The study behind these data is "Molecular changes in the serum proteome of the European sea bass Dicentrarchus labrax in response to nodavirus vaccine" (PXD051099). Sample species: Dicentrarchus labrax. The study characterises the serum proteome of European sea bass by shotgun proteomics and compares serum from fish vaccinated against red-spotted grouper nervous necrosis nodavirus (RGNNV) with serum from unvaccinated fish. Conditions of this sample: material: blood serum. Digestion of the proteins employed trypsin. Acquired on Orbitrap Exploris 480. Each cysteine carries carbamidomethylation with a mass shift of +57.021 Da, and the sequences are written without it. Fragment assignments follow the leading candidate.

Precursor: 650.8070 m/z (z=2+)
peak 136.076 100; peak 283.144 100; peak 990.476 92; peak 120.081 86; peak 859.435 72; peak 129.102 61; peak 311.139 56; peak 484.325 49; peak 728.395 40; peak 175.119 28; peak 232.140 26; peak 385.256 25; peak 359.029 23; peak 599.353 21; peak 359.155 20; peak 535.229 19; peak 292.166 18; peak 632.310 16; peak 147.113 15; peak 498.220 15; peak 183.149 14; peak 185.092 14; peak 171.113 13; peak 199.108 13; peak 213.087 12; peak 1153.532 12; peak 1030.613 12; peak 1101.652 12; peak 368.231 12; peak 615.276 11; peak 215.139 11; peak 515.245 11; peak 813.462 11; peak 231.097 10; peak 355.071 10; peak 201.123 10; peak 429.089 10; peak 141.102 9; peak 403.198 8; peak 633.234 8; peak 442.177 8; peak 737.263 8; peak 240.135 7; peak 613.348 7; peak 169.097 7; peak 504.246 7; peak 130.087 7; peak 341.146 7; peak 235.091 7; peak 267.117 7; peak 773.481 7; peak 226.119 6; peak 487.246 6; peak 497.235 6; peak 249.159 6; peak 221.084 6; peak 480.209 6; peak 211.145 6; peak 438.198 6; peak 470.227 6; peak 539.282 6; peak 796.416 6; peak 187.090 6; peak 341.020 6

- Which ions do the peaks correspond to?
  immonium Y at 136.076; a_2 at 283.144; y_8 at 990.476; immonium F at 120.081; y_7 at 859.435; b_2 at 311.139; y_4 at 484.325; y_6 at 728.395; y_1 at 175.119; y_3 at 385.256; y_5 at 599.353; internal-PL-CO at 183.149; y_9 at 1153.532; y_3-NH3 at 368.231; b_3 at 442.177; internal-PL at 211.145

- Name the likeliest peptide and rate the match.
  1. FYMMEDVPLR (99%)

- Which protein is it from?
  Serpin peptidase inhibitor, clade A (alpha-1 antiproteinase, antitrypsin), member 10b (serpina10b, A0A8C4EM21), residues 260 to 269.